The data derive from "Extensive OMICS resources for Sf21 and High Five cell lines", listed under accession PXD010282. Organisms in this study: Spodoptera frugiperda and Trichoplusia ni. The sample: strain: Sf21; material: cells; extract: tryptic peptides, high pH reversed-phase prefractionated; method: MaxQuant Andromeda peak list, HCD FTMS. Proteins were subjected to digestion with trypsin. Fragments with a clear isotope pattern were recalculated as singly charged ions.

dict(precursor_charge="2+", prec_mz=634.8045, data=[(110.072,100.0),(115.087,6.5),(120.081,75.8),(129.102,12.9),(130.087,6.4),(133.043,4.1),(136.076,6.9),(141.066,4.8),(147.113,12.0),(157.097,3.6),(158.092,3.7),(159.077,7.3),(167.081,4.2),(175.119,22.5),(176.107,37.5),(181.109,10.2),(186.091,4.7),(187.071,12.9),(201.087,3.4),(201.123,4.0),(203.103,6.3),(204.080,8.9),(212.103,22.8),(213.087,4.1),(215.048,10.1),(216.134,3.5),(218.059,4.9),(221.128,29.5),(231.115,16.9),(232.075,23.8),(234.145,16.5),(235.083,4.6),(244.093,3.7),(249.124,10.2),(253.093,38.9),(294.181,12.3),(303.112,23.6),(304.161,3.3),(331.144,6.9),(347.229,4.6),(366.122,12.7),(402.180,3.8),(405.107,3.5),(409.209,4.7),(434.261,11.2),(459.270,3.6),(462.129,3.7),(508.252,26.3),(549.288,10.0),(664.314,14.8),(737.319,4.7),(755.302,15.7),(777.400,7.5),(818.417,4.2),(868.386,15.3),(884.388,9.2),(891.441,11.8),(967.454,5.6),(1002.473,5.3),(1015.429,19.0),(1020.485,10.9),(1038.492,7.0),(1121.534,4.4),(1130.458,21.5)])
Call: FTENLDDSLSK - 99%
Modified residues: none | Chemical formula: C54H85N13O22 | Precursor mass error: +1.0 ppm | Matched intensity: 32% | Cleavages seen: 10 of 10 | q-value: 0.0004 | Measured neutral mass: 1267.594 Da | Order taken from the database: none
Ions assigned: 120.081 F immonium, 221.128 a2, 231.115 b2-H2O, 234.145 y2, 664.314 y6, 129.102 y1-H2O, 147.113 y1, 891.441 y8, 434.261 y4, 1020.485 y9, 249.124 b2, 549.288 y5, 777.400 y7, 130.087 y1-NH3, 1002.473 y9-H2O, 347.229 y3, 1121.534 y10, 216.134 y2-H2O